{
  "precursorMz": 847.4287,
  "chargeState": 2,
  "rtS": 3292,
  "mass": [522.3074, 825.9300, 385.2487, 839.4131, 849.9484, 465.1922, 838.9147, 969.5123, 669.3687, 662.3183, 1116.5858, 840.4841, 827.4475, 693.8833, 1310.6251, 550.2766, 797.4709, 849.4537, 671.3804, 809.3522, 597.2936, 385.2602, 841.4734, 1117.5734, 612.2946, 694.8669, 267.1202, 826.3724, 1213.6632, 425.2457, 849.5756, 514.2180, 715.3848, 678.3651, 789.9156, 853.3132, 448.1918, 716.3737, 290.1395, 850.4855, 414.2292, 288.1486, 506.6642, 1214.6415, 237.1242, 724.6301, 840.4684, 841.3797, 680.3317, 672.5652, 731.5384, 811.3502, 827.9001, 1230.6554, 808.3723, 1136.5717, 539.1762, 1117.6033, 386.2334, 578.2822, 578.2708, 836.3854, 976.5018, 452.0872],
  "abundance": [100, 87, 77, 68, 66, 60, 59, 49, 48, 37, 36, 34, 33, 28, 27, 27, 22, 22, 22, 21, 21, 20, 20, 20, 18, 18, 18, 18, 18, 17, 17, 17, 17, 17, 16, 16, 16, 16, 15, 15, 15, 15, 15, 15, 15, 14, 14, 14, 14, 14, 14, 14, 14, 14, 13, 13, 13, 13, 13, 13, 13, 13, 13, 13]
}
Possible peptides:
- TYAEIFEK[+43.0058]FHPIR 90%
Calculated mass: 1692.8624 Da | Order not fixed by the main ion series: T1-Y2, A3-E4, K8-F9, P11-R13
What each peak is: 237.1242 is a2; 385.2602 is y3; 465.1922 is b4; 522.3074 is y4; 578.2708 is b9-17^2; 578.2822 is b5; 715.3848 is y11^2; 836.3854 is b7-18; 838.9147 is prec-17^2; 839.4131 is prec-17^2+i; 840.4841 is y6; 969.5123 is y7; 1116.5858 is y8

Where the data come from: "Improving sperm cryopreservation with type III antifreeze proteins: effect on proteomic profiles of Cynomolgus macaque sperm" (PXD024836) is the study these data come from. Recorded for this sample: organism: Macaca fascicularis; material: sperm. Peptides were generated by digestion with trypsin. The peptides were measured on timsTOF Pro.